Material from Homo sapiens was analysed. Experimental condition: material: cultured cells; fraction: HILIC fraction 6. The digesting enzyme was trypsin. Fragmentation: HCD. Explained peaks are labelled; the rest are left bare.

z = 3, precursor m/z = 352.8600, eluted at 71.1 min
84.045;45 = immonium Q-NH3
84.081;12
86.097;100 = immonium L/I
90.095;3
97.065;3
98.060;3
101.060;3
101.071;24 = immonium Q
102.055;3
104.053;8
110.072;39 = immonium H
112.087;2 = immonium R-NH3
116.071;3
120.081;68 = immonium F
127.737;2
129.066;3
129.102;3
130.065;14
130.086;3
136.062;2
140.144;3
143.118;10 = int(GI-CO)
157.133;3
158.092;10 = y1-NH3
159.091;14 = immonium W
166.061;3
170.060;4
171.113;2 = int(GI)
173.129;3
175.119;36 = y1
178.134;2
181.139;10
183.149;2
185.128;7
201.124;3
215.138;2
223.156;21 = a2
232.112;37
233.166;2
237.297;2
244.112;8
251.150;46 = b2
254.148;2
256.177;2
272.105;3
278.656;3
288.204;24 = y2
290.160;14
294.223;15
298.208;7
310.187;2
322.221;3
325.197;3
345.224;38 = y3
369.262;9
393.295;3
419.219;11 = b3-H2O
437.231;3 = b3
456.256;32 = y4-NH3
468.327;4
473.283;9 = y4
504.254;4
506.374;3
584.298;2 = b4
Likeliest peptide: HLWFQGIR
Conf.: strong
Competing matches: -
Mods: none; Calculated monoisotopic mass: 1055.5665 Da; Source protein: Epiplakin (EPPK1, P58107); Residues: 2171-2178; Measured neutral mass: 1055.558 Da; Residues whose order the peaks leave open: H1-L2